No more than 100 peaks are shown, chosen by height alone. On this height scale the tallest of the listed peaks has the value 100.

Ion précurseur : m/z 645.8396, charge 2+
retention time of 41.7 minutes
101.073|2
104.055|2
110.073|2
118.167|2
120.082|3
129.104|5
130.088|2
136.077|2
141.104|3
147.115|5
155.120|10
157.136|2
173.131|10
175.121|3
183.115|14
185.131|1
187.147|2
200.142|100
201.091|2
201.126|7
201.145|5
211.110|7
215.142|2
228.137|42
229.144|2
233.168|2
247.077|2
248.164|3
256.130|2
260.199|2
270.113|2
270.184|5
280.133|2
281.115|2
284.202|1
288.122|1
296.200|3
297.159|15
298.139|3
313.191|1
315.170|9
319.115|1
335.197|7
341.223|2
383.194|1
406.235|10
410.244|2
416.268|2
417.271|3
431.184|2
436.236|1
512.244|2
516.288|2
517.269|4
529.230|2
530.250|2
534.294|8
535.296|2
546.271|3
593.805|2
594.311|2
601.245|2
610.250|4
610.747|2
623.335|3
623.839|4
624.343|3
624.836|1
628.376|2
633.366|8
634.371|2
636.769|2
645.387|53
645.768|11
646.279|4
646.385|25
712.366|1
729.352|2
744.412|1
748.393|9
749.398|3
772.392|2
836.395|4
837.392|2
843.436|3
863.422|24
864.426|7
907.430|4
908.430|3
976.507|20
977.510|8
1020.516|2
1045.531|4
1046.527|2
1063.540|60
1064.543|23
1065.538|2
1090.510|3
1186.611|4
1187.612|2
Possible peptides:
1. NLSLDDVQASTK [very high, 99%]
Modified residues: none | Elemental formula: C53H91N15O22 | Calculated mass: 1289.6463 Da | Precursor error: +14.2 ppm | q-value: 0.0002 | Precursor neutral mass: 1289.665 Da | Stretches of unproven order: N1-L2
Fragment matches:
147.115: y1
248.164: y2
335.197: y3
406.235: y4
534.294: y5
633.366: y6
748.393: y7
863.422: y8
976.507: y9
1063.540: y10
228.137: b2
315.170: b3
129.104: y1-H2O
130.088: y1-NH3
516.288: y5-H2O
517.269: y5-NH3
1045.531: y10-H2O
211.110: b2-NH3
297.159: b3-H2O
410.244: b4-H2O
200.142: a2
173.131: int LS-CO
183.115: int LS-H2O
201.126: int LS
431.184: int SLDD
101.073: immonium Q
201.145: a2 13C
535.296: y5 13C
634.371: y6 13C
749.398: y7 13C
864.426: y8 13C
977.510: y9 13C
1046.527: y10-H2O 13C
1064.543: y10 13C
1065.538: y10 13C2

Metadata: The sample: material: bacterial cells; medium: meat simulation medium; time: exponential growth phase. Proteins were subjected to digestion with trypsin. Fragmentation was carried out by HCD, with Q Exactive HF-X as the instrument.